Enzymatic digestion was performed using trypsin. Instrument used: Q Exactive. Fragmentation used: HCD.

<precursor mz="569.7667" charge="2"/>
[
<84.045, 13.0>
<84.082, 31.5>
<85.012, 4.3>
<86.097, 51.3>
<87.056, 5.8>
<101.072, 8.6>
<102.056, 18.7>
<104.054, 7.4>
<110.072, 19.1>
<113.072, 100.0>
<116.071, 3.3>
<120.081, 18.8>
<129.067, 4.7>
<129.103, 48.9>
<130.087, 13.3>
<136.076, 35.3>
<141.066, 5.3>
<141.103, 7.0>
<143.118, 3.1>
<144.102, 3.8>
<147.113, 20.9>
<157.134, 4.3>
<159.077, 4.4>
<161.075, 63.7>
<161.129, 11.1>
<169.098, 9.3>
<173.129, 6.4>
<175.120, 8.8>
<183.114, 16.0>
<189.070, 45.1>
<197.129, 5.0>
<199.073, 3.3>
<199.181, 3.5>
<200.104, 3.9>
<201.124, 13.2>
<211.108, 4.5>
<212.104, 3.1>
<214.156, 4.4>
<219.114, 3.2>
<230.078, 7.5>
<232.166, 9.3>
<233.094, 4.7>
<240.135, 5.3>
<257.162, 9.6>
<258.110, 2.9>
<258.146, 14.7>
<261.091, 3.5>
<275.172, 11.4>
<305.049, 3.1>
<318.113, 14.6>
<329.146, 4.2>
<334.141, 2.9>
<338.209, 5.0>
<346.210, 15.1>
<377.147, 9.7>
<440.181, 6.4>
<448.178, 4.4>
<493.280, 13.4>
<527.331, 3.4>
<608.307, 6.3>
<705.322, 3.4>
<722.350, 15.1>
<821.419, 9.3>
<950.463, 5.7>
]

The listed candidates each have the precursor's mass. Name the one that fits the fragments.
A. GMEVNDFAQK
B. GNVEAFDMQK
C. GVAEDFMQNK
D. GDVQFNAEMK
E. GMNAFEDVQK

A
Matched b and y fragment ions: 10 for A, 2 for B, 1 for C, 1 for D and 4 for E.

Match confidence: high
Identified fragments: 84.045 immonium E-H2O; 84.082 immonium K-NH3; 87.056 immonium N; 101.072 immonium Q; 102.056 immonium E; 104.054 immonium M; 120.081 immonium F; 129.103 y1-H2O; 130.087 y1-NH3; 147.113 y1; 161.075 a2; 189.070 b2; 257.162 y2-H2O; 258.146 y2-NH3; 275.172 y2; 318.113 b3; 329.146 int VND; 334.141 int DFA; 346.210 y3; 377.147 int NDF; 493.280 y4; 608.307 y5; 705.322 y6-NH3; 722.350 y6; 821.419 y7; 950.463 y8